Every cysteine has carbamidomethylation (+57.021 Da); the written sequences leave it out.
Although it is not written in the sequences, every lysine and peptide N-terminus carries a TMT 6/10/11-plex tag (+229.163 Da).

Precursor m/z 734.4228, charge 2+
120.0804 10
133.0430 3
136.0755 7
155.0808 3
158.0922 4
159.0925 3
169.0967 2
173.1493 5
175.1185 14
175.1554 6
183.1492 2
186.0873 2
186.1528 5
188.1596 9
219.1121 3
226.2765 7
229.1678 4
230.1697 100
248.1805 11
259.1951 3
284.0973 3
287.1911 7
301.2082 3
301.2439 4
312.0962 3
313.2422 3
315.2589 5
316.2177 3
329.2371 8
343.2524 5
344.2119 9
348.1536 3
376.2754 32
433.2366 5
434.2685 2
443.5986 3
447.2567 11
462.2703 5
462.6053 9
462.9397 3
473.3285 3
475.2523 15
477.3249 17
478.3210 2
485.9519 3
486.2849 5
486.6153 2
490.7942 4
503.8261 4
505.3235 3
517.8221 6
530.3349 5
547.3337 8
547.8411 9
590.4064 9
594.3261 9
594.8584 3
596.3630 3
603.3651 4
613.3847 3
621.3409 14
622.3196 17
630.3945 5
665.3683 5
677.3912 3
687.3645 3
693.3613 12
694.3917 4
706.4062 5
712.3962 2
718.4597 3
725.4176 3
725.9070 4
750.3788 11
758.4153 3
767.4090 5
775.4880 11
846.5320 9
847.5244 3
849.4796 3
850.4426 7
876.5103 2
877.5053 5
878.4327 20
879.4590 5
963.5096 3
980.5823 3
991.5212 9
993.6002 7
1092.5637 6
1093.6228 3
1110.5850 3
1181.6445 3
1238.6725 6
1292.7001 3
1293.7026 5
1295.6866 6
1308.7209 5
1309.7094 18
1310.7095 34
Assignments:
| m/z | ion |
|---|---|
| 120.0804 | imm(F) |
| 230.1697 | whole tag |
| 259.1951 | a1 |
| 287.1911 | b1 |
| 316.2177 | a2 |
| 344.2119 | b2 |
| 376.2754 | y1 |
| 447.2567 | a3 |
| 475.2523 | b3 |
| 477.3249 | y2 |
| 590.4064 | y3 |
| 594.3261 | a4 |
| 622.3196 | b4 |
| 693.3613 | b5 |
| 718.4597 | y4 |
| 725.4176 | prec-H2O^2 |
| 725.9070 | prec-NH3^2 |
| 750.3788 | b6 |
| 775.4880 | y5 |
| 846.5320 | y6 |
| 850.4426 | a7 |
| 878.4327 | b7 |
| 991.5212 | b8 |
| 993.6002 | y7 |
| 1092.5637 | b9 |
| 1181.6445 | y9 |
First choice: GGMFAGQLTK
Reliability: near certain
PTMs: only the fixed ones
Elemental formula: C60[13C]8H112N14[15N]2O17S
Mass error: -0.7 ppm
Matched intensity: 48%
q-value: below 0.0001
Taxon: Homo sapiens
Order taken from the database: none

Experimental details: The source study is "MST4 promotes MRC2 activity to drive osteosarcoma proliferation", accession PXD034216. Sampled organism(s): Homo sapiens. Experimental condition: strain: SaOS-2; material: osteosarcoma cells; tmt mix: MST4 overexpression and empty vector control, three replicates each. Protein digestion was performed with trypsin. Measured on Orbitrap Fusion (HCD).